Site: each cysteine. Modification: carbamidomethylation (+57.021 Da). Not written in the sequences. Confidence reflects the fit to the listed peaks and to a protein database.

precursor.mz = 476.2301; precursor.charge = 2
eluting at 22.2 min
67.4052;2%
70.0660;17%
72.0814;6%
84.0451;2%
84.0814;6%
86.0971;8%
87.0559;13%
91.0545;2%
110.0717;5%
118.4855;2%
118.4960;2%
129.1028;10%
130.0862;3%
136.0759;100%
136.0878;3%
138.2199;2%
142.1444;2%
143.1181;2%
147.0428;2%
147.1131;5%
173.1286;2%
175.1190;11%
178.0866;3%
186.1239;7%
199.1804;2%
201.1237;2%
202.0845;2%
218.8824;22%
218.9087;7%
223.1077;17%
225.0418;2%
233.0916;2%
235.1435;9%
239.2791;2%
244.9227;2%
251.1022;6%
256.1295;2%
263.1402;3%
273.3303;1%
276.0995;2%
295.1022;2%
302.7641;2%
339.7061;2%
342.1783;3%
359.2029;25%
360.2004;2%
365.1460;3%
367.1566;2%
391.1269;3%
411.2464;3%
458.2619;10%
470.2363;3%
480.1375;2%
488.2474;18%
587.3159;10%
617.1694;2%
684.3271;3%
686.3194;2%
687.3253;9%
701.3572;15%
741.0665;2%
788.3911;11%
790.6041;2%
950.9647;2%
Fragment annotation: immonium Y = 136.0759; y3 = 359.2029; y4 = 488.2474; a2 = 223.1077; immonium P = 70.0660; y6 = 701.3572; immonium N = 87.0559; y1 = 175.1190; y7 = 788.3911; y5 = 587.3159; b2 = 251.1022; immonium V = 72.0814; b3 = 365.1460; y4-H2O = 470.2363; y6-NH3 = 684.3271; y3-NH3 = 342.1783; b2-H2O = 233.0916; immonium E-H2O = 84.0451; SN internal = 202.0845
Suggested sequence: YSNVEPSR, probability 0.99
Formula: C40H62N12O15; Monoisotopic mass: 950.4458 Da; Precursor mass error: -0.1 ppm; Backbone bonds with an ion: 6 of 7; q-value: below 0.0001; Neutral mass: 950.446 Da; Order not shown by the fragments: P6-S7

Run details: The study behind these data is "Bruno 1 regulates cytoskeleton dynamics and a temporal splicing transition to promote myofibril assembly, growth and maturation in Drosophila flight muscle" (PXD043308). The biological source of the sample is Drosophila melanogaster. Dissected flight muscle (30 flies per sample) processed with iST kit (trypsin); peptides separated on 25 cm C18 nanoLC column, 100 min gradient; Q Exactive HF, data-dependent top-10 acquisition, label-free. Experimental condition: material: flight muscle. The proteins underwent trypsin digestion. Acquisition: HCD on Q Exactive HF.